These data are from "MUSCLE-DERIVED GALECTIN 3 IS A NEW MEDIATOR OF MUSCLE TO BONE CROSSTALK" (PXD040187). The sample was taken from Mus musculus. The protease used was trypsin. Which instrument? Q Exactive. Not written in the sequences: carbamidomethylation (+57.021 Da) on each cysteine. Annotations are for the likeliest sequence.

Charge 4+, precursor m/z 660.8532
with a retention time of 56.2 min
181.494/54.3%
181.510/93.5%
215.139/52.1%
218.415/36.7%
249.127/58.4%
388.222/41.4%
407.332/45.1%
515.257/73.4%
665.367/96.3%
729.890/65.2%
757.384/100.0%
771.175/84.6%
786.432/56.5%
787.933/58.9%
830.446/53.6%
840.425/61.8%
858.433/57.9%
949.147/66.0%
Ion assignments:
y4: 388.222
y14++: 665.367
y15++ +E: 729.890
y16++ +L: 786.432
b5: 515.257
b7 +IE: 757.384
b8 +T: 858.433
b5-H2O++: 249.127
b8-H2O: 840.425
int TL: 215.139
Candidate peptides:
* GSRVDIETPNLEGTLTGPKISSPSGK - good
Modified residues: none | Matched intensity: 57% | Bond coverage: 7 of 25 | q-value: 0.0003 | Organism: Mus musculus | Observed mass: 2639.384 Da